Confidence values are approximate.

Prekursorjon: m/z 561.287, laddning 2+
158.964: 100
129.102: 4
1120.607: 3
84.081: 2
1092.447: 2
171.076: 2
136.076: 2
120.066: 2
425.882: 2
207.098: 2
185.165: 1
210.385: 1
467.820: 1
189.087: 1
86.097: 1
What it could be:
#1 KLAEAEATTST 60%
#2 anything else 40%
Peak annotations:
84.08,imm K-NH3
120.07,y1
207.10,y2
189.09,y2-H2O
86.10,imm L/I

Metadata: The analysed material came from Nitrososphaera viennensis EN76. Digestion was done with trypsin. Instrument: Q Exactive HF. The software merged each recognised isotope cluster into one peak at charge 1.